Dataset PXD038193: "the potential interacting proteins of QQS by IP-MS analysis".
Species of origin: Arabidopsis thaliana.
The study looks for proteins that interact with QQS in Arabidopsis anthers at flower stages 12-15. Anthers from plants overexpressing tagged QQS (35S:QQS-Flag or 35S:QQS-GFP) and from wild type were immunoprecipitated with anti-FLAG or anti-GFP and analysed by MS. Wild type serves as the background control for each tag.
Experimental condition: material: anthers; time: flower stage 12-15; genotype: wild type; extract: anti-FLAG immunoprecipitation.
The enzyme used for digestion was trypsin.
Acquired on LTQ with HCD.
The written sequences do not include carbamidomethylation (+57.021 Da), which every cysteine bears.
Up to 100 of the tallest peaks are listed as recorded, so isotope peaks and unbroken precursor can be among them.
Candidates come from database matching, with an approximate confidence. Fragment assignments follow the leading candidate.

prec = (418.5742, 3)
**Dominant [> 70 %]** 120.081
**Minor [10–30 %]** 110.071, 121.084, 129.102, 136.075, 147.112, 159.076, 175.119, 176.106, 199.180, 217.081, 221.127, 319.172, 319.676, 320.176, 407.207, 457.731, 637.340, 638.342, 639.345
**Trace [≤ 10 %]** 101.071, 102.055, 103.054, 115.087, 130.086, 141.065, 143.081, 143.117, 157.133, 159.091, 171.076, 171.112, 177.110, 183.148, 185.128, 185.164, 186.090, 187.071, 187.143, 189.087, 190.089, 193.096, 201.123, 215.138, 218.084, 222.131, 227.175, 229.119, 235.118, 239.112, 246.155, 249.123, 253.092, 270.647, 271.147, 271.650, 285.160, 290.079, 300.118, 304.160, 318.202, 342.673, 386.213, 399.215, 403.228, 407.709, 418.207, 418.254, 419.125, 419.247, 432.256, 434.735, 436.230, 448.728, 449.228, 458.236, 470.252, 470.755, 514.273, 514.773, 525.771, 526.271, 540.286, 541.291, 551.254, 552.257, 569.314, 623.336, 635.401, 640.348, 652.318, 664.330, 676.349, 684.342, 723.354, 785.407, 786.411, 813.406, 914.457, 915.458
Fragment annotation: {"102.055": "Imm-E", "110.071": "Imm-H", "129.102": "y1-H2O", "130.086": "y1-NH3", "147.112": "y1", "199.180": "a2", "227.175": "b2", "407.207": "y7²⁺", "407.709": "y7²⁺ iso1", "448.728": "y8-H2O²⁺", "457.731": "y8²⁺", "458.236": "y8²⁺ iso1", "514.273": "y9²⁺", "514.773": "y9²⁺ iso1", "676.349": "y6", "813.406": "y7", "914.457": "y8", "915.458": "y8 iso1"}
Best match: LLLTHDIATEK
Confidence in the match: 99%
Also possible: none
Modified residues: none | Elemental formula: C56H96N14O18 | Calculated monoisotopic mass: 1252.7027 Da | Precursor mass error: -1.5 ppm | Backbone bonds with an ion: 5 of 10 | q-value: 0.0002 | Stretches of unproven order: D6-E10
Probable second peptide in the scan: DAQAALDHLSGR/3 at m/z 418.54, with y1 175.119, b2 187.071, y3 319.172, y4 432.256, y5 569.314, y6 684.342